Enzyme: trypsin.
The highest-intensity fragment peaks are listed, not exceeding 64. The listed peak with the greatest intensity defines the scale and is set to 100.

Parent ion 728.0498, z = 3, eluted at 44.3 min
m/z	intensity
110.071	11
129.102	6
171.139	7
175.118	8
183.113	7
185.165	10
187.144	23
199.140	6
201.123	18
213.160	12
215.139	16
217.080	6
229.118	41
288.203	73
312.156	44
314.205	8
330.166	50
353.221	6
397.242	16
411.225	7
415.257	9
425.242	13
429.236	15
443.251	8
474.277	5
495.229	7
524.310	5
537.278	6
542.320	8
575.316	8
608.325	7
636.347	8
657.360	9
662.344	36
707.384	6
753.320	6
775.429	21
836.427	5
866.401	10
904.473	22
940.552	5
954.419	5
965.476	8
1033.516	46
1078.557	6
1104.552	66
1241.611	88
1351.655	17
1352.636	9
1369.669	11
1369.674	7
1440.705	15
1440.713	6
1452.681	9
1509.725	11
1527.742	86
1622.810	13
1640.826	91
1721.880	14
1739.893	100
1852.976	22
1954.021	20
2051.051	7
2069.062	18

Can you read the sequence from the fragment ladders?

With a charge of 3+, the precursor at m/z 728.0498 amounts to 2181.128 Da as a neutral molecule.

y-ion ladder, read starting at the C-terminus, from H2O plus a proton (19.018):
y1 175.118: +156.100 = R
y2 288.203: +113.085 = L/I
y? 575.316: +287.113 = maybe T + W; order not shown
y? 662.344: +87.028 = S
y? 775.429: +113.085 = L/I
y? 904.473: +129.044 = E
y? 1033.516: +129.043 = E
y? 1104.552: +71.036 = A
y? 1241.611: +137.059 = H
y? 1369.669: +128.058 = Q
y? 1440.705: +71.036 = A
y? 1527.742: +87.037 = S
y? 1640.826: +113.084 = L/I
y? 1739.893: +99.067 = V
y? 1852.976: +113.083 = L/I
y? 1954.021: +101.045 = T
y? 2069.062: +115.041 = D
What remains between the final y ion and the whole peptide (MH+)? 113.07 = L/I

b ions read from the N-terminal end; the starting point is a proton (1.007):
b2 229.118: +228.111 = maybe D + L/I, or E + V, or M + P; order not shown
b3 330.166: +101.048 = T
b4 443.251: +113.085 = L/I
b5 542.320: +99.069 = V

These steps get as far as LDTLVLSAQHAEELS[287.113]LR, leaving the gaps open. L is written for L/I.

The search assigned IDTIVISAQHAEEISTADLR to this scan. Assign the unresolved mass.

287.113: TAD, 287.112 by calculation
Total: 2181.128 Da calculated, 2181.128 Da from the precursor.

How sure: almost certain, 99%
Peaks accounted for:
110.071  imm. H
175.118  y1
185.165  internal IV-CO
187.144  internal TI-CO
201.123  a2
213.160  internal IV
215.139  internal TI
217.080  internal DT
229.118  b2
288.203  y2
312.156  b3-H2O
314.205  internal TIV
330.166  b3
415.257  a4
425.242  b4-H2O
429.236  internal DTIV
443.251  b4
524.310  b5-H2O
542.320  b5
575.316  y5
662.344  y6
775.429  y7
904.473  y8
1033.516  y9
1104.552  y10
1241.611  y11
1351.655  y12-H2O
1352.636  y12-NH3
1369.669  y12
1440.705  y13
1509.725  y14-H2O
1527.742  y14
1622.810  y15-H2O
1640.826  y15
1721.880  y16-H2O
1739.893  y16
1852.976  y17
1954.021  y18
2051.051  y19-H2O
2069.062  y19